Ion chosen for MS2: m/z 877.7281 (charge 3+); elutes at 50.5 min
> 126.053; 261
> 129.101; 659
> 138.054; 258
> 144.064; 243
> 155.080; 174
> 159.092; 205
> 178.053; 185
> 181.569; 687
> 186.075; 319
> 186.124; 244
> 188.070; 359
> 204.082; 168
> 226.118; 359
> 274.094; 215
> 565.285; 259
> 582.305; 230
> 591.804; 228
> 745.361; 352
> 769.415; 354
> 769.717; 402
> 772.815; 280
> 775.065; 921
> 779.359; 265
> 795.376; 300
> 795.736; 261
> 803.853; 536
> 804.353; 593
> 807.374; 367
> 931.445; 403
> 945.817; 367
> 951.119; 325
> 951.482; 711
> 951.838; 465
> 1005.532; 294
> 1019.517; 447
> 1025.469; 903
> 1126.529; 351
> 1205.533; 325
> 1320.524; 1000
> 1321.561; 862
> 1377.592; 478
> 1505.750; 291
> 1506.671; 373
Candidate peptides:
#1 (pyro)-QINSRYWC(cam)NDGKTPGAVNAC(cam)HLS [90%]
PTMs: cyclisation to pyroglutamate on the N-terminus, carbamidomethylation on C8 and carbamidomethylation on C20 | Chemical formula: C111H167N35O36S2 | Precursor error: -4.9 ppm | Organism: Homo sapiens | Precursor neutral mass: 2630.162 Da
Peak identities:
  159.092 immonium W
  226.118 int PGA
  582.305 b(5)
  745.361 b(6)
  803.853 b(13)²⁺
  804.353 b(13)²⁺ isotope
  931.445 b(7)
  1025.469 y(10)
  1126.529 y(11)
  1205.533 b(9)
  1320.524 b(10)

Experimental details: Source organism: Homo sapiens. The sample: material: tear fluid; extract: endogenous peptides (10 kDa filtrate). Digestion: none; peptides measured without protease treatment. The instrument was Orbitrap Eclipse, and the fragmentation method was HCD.